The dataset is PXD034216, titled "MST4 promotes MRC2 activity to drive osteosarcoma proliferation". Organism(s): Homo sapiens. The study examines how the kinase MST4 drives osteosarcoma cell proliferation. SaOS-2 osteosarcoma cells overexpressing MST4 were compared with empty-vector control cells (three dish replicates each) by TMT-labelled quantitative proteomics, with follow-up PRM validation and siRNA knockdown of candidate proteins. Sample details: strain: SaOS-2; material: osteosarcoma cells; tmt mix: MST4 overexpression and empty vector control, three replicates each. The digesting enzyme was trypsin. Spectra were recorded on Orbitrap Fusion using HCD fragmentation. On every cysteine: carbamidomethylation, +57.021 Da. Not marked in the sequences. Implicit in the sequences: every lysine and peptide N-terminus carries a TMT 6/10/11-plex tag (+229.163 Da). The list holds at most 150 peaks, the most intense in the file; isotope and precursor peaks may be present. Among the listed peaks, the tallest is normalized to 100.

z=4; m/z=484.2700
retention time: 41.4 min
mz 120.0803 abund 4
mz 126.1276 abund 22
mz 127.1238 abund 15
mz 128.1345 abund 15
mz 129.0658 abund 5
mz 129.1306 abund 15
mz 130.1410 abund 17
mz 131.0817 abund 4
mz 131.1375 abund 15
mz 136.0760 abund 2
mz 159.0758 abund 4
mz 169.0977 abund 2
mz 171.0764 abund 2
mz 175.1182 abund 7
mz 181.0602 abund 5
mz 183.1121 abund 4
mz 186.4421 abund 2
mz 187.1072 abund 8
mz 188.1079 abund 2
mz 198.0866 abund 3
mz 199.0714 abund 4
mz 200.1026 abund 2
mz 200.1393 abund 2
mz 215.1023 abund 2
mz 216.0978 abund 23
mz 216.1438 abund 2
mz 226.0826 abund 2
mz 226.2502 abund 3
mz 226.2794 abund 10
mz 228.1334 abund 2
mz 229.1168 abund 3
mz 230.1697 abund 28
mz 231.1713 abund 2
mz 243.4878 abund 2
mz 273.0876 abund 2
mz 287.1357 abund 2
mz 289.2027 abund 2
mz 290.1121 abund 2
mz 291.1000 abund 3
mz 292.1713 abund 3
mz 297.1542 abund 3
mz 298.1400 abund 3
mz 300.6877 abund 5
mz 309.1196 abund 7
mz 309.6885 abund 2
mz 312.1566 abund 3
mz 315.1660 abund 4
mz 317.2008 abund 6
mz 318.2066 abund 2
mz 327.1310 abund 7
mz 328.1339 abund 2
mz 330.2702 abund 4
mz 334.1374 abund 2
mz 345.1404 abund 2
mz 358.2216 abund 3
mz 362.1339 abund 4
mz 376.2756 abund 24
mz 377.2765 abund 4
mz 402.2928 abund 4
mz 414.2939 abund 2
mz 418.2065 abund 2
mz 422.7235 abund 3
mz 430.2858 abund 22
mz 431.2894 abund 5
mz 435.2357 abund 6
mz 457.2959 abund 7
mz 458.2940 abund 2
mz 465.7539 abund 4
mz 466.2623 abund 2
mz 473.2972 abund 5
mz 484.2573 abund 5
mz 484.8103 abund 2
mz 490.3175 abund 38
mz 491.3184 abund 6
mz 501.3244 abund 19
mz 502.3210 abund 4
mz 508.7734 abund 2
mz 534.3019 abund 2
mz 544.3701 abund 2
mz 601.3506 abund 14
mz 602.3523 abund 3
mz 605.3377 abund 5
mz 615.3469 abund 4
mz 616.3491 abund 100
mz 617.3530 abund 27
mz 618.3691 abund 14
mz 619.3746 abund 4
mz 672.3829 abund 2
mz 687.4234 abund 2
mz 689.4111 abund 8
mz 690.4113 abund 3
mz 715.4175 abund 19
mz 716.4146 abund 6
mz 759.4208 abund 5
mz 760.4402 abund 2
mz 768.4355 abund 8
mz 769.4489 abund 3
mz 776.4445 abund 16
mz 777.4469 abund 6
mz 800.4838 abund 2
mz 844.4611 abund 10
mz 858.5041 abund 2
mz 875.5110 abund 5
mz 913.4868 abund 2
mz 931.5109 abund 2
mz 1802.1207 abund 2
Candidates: {"SLADVESQVSAQNK": "very strong"}
Calculated monoisotopic mass: 1933.0522 Da; Cleavages seen: 12 of 13; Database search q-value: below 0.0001; Protein: Golgin subfamily B member 1 (GOLGB1, Q14789); Location: 1519-1532; Neutral mass: 1933.051 Da; Order not fixed by the main ion series: S7-Q8
Peak assignments: 126.13 = tag reporter, 127.12 = tag reporter, 128.13 = tag reporter, 129.13 = tag reporter, 130.14 = tag reporter, 131.08 = internal-SA-CO, 131.14 = tag reporter, 159.08 = internal-SA, 169.10 = internal-VS-H2O, 187.11 = internal-VS, 198.09 = internal-SQ-H2O, 200.10 = internal-AQ, 200.14 = internal-QV-CO, 215.10 = internal-DV, 216.10 = internal-SQ, 228.13 = internal-QV, 229.12 = internal-VE, 230.17 = whole tag, 231.17 = whole tag isotope, 287.14 = internal-SAQ, 289.20 = a1, 297.15 = internal-SQV-H2O, 309.69 = y3^2, 315.17 = internal-SQV, 317.20 = b1, 318.21 = b1 isotope, 327.13 = internal-ESQ-H2O, 328.13 = internal-ESQ-H2O isotope, 345.14 = internal-ESQ, 376.28 = y1, 377.28 = y1 isotope, 402.29 = a2, 430.29 = b2, 431.29 = b2 isotope, 473.30 = y2-NH3, 490.32 = y2, 491.32 = y2 isotope, 501.32 = b3, 601.35 = y3-NH3, 602.35 = y3-NH3 isotope, 616.35 = b4, 617.35 = b4 isotope, 618.37 = y3, 619.37 = y3 isotope, 672.38 = y4-NH3, 687.42 = a5, 689.41 = y4, 690.41 = y4 isotope, 715.42 = b5, 716.41 = b5 isotope, 759.42 = y5-NH3, 776.44 = y5, 777.45 = y5 isotope, 844.46 = b6, 875.51 = y6, 913.49 = b7-H2O